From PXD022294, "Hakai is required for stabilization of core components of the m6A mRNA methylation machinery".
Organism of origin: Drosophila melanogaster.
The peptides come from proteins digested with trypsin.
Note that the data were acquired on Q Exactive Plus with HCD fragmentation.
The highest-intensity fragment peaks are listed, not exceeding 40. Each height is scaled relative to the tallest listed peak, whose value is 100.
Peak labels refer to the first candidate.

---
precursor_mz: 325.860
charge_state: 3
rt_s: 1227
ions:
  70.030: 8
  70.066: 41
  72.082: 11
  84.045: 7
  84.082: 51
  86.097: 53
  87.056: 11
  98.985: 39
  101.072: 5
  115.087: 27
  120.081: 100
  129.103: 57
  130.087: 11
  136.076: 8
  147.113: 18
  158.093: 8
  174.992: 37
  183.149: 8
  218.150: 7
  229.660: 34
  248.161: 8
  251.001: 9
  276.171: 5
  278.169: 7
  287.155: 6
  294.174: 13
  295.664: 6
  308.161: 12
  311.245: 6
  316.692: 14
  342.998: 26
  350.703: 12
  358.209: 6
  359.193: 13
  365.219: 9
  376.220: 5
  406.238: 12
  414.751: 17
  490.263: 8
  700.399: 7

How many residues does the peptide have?
It has 8 residues.

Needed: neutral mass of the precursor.
Using (m/z − 1.00728) × 3, the mass is 974.558 Da.

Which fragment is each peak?
70.066,immonium P
84.045,immonium Q-NH3
84.082,immonium K-NH3
86.097,immonium L/I
87.056,immonium N
101.072,immonium Q
120.081,immonium F
129.103,y1-H2O
130.087,y1-NH3
147.113,y1
248.161,y2
276.171,b2
350.703,y6²⁺
358.209,y3-H2O
359.193,y3-NH3
376.220,y3
406.238,y7-NH3²⁺
414.751,y7²⁺
490.263,y4
700.399,y6

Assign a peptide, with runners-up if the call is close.
FKPLNQTK, high